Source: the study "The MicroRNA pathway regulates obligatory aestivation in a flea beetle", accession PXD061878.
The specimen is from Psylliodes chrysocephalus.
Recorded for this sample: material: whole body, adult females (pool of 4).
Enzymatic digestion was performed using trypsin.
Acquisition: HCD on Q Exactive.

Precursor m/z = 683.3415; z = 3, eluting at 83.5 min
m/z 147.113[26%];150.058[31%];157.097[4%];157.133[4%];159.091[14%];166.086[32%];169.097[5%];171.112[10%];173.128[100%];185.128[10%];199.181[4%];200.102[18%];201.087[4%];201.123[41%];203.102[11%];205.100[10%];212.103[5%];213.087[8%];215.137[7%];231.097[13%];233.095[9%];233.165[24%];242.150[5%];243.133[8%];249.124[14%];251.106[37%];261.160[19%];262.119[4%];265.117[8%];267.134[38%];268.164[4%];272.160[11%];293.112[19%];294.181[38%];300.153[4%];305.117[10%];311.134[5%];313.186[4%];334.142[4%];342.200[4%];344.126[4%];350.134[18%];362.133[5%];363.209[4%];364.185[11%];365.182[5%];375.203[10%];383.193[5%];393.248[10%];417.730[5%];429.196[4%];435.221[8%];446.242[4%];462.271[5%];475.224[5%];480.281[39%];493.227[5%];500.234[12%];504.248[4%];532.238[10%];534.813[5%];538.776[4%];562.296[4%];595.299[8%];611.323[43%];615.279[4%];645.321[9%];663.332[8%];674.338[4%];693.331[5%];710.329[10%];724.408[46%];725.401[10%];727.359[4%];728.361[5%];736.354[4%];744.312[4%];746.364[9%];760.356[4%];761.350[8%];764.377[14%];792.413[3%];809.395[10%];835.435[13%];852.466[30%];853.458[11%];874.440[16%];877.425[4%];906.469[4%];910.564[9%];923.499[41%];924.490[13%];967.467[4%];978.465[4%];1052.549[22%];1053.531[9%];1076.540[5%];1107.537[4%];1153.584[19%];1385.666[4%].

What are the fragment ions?
y(1)+ 147.113
y(2)+ 294.181
y(3)+ 393.248
y(4)+ 480.281
y(5)+ 611.323
y(6)+ 724.408
y(7)+ 852.466
y(8)+ 923.499
y(9)+ 1052.549
y(10)+ 1153.584
y(12)+ 1385.666
y(12)++ 693.331
b(2)+ 201.123
b(3)+ 364.185
b(4)+ 493.227
b(6)+ 663.332
b(7)+ 764.377
y(4)-H2O+ 462.271
y(7)-NH3+ 835.435
y(7)-H2O++ 417.730
y(8)-NH3+ 906.469
b(4)-H2O+ 475.224
b(5)-H2O+ 532.238
b(6)-H2O+ 645.321
b(7)-H2O+ 746.364
b(8)-H2O+ 877.425
b(9)-H2O+ 978.465
a(2)+ 173.128
int GL 171.112
int AQ 200.102
int EA 201.087
int TE-CO 203.102
int TM-CO 205.100
int TE-H2O 213.087
int LT 215.137
int TE 231.097
int TM 233.095
int QL 242.150
int YE-CO 265.117
int GLT 272.160
int YE 293.112
int EGL 300.153
int AQL 313.186
int TMT 334.142
int YEG 350.134

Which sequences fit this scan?
SLYEGLTMTEAQLMSVFK
Probability: 0.99

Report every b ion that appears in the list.
b2, b3, b4, b6 and b7.

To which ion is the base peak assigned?
The ion at m/z 173.128 is a(2)+, corresponding to the first 2 residues (SL), charge 1+, minus CO.